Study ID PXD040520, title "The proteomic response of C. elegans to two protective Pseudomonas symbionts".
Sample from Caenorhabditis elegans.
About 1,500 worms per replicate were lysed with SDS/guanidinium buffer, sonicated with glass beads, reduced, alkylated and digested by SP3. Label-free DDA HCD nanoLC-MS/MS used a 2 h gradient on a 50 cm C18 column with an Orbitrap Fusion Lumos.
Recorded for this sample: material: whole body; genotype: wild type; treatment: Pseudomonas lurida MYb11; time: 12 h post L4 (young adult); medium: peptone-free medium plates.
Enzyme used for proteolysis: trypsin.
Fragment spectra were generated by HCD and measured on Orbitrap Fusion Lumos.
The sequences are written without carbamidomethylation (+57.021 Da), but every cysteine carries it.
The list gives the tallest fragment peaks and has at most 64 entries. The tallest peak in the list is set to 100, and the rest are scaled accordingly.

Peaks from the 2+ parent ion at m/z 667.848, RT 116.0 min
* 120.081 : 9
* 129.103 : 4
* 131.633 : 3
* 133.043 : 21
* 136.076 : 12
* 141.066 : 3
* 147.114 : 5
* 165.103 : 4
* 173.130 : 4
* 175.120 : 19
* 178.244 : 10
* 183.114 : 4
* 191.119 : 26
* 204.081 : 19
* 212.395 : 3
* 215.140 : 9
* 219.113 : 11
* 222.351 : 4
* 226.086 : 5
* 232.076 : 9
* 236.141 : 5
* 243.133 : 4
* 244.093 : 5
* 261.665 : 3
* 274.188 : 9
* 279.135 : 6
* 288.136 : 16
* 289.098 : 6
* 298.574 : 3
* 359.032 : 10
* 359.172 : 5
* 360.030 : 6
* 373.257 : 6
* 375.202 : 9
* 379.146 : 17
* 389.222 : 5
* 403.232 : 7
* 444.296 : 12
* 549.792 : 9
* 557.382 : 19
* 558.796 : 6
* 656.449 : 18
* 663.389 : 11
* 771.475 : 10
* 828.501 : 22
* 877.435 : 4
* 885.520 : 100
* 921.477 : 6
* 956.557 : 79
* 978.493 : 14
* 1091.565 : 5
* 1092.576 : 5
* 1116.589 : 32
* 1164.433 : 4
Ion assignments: 885.520 y9 | 956.557 y10 | 1116.589 y11 | 191.119 a2 | 828.501 y8 | 133.043 imm(C(cam)) | 557.382 y5 | 204.081 internal-CA-CO | 175.120 y1 | 656.449 y6 | 379.146 b3 | 444.296 y4 | 219.113 b2 | 771.475 y7 | 549.792 y11-H2O++ | 120.081 imm(F) | 232.076 internal-CA | 274.188 y2 | 373.257 y3 | 558.796 y11++ | 289.098 internal-CAG
Assignment: AFCAGGDVLAVVR (prob. 99%)
Modified residues: only the fixed ones; Elemental formula: C58H95N17O17S; Monoisotopic mass: 1333.6813 Da; Share of listed intensity explained: 69%; Bonds covered: 11 of 12; Protein match: 3-hydroxyisobutyryl-CoA hydrolase, mitochondrial (hach-1, Q19278); Species: Caenorhabditis elegans; Order taken from the database: A1-F2